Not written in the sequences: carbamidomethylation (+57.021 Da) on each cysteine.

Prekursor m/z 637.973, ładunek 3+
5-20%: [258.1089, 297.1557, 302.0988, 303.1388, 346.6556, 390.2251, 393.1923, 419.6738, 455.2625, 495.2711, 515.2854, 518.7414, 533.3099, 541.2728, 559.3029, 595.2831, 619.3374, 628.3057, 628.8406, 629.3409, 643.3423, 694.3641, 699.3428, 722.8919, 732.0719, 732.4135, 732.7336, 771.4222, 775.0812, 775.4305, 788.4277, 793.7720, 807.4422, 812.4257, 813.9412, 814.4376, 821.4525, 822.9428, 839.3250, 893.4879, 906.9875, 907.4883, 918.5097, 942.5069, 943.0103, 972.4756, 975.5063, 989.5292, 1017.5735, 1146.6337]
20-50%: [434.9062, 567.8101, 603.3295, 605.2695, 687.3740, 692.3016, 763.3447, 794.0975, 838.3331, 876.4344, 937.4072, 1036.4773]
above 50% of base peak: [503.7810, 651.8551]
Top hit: KGEM[Oxidation]NFDVVIASPDAM[Oxidation]R [fairly confident]
Mods: oxidation on M4 and oxidation on M16
Formula: C80H130N22O28S2
Theoretical neutral mass: 1910.8866 Da
Intensity explained: 36%
Bonds covered: 7 of 16
Precursor neutral mass: 1910.897 Da
Peak annotations:
1036.4773  b9
937.4072  b8
763.3447  y7
605.2695  y5
876.4344  y8
692.3016  y6
838.3331  b7
699.3428  y7-CH4SO
628.3057  y6-CH4SO
303.1388  y5^2
297.1557  b3-H2O
541.2728  y5-CH4SO
812.4257  y8-CH4SO
975.5063  y9
518.7414  b9^2
393.1923  y3
972.4756  b9-CH4SO
419.6738  b7^2
346.6556  y6^2

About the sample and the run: The peptides result from digestion with trypsin. Instrument: Orbitrap Exploris 480; fragmentation: HCD.